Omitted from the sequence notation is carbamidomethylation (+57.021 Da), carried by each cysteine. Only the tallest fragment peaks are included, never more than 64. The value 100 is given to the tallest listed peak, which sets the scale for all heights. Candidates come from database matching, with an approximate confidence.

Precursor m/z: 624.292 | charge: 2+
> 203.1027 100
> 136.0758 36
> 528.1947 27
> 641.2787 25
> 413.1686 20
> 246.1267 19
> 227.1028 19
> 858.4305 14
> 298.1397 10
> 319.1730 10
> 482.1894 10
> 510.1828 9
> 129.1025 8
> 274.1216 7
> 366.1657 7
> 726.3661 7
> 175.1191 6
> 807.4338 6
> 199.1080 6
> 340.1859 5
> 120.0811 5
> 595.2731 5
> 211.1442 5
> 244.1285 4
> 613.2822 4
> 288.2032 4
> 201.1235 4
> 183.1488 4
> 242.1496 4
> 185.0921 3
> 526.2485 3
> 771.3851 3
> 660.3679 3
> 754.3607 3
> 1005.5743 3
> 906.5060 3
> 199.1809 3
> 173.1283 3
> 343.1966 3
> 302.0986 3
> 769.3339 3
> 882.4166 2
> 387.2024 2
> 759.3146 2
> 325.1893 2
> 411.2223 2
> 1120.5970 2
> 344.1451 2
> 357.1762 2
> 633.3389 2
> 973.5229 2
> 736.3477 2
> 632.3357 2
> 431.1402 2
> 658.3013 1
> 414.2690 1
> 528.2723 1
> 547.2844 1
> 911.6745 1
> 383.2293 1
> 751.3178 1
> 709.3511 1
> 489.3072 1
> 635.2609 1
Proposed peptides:
#1 LPEADDIQYPS: very high, 99%
Formula: C55H82N12O21
Matched intensity: 65%
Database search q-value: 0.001
From protein: Prolyl endopeptidase (Prep, Q9QUR6)
Residues: 622-632
Protein's organism: Mus musculus
Termini: one end was not made by the enzyme
Order not fixed by the main ion series: L1-P2, P10-S11
Labelled peaks:
> 203.1027 100 = y2
> 136.0758 36 = imm Y
> 528.1947 27 = internal PEADD
> 641.2787 25 = b6
> 413.1686 20 = internal PEAD
> 246.1267 19 = none
> 227.1028 19 = internal PE
> 858.4305 14 = none
> 298.1397 10 = internal PEA
> 319.1730 10 = none
> 482.1894 10 = none
> 510.1828 9 = none
> 129.1025 8 = none
> 274.1216 7 = none
> 366.1657 7 = y3
> 726.3661 7 = a7
> 175.1191 6 = none
> 807.4338 6 = none
> 199.1080 6 = internal PE-CO
> 340.1859 5 = b3
> 120.0811 5 = none
> 595.2731 5 = none
> 211.1442 5 = b2
> 244.1285 4 = none
> 613.2822 4 = a6
> 288.2032 4 = none
> 201.1235 4 = none
> 183.1488 4 = a2
> 242.1496 4 = internal IQ
> 185.0921 3 = y2-H2O
> 526.2485 3 = b5
> 771.3851 3 = none
> 660.3679 3 = none
> 754.3607 3 = b7
> 1005.5743 3 = none
> 906.5060 3 = none
> 199.1809 3 = none
> 173.1283 3 = none
> 343.1966 3 = none
> 302.0986 3 = internal ADD
> 769.3339 3 = none
> 882.4166 2 = b8
> 387.2024 2 = none
> 759.3146 2 = none
> 325.1893 2 = none
> 411.2223 2 = b4
> 1120.5970 2 = none
> 344.1451 2 = internal DDI
> 357.1762 2 = internal DIQ
> 633.3389 2 = none
> 973.5229 2 = none
> 736.3477 2 = b7-H2O
> 632.3357 2 = none
> 431.1402 2 = internal EADD
> 658.3013 1 = none
> 414.2690 1 = none
> 528.2723 1 = none
> 547.2844 1 = none
> 911.6745 1 = none
> 383.2293 1 = a4
> 751.3178 1 = none
> 709.3511 1 = none
> 489.3072 1 = none
> 635.2609 1 = none

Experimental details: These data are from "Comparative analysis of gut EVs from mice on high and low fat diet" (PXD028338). organism=Mus musculus. Digestion of the proteins employed trypsin. Instrument | Q Exactive HF.